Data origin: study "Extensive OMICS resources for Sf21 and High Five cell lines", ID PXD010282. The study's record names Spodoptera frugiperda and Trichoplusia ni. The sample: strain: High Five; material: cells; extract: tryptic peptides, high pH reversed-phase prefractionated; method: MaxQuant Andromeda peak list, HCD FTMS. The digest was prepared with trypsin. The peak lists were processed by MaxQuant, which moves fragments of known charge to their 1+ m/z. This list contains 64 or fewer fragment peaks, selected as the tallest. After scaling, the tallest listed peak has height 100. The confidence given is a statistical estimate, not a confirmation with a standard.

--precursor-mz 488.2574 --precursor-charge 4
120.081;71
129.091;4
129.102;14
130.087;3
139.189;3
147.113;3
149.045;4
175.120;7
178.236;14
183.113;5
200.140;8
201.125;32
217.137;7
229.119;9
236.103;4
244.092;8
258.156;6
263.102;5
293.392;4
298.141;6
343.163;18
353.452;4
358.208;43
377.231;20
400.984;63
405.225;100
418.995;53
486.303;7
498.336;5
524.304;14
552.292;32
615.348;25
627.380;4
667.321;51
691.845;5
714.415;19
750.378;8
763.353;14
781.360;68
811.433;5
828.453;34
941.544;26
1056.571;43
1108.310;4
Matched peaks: 120.081: immonium F, 129.102: y_1-18, 130.087: y_1-17, 147.113: y_1, 201.125: internal ID-28, 229.119: internal ID, 258.156: b_2, 263.102: internal FD, 343.163: internal DNI, 358.208: y_3, 377.231: a_3, 405.225: b_3, 486.303: y_4, 552.292: b_4, 615.348: y_5, 667.321: b_5, 714.415: y_6, 763.353: b_6-18, 781.360: b_6, 811.433: y_7-17, 828.453: y_7, 941.544: y_8, 1056.571: y_9
Top candidate: RTFFDNIDLNVEKPNK
Match confidence: high
PTMs: none
Formula: C87H136N24O27
Calculated monoisotopic mass: 1949.0007 Da
Intensity explained: 73%
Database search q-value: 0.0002
Source protein: Kinesin-like protein KIF20B isoform X1 (LOC113499871, A0A7E5W7P1)
Location: 1082-1097
Protein's organism: Trichoplusia ni
Stretches of unproven order: R1-T2, P14-N15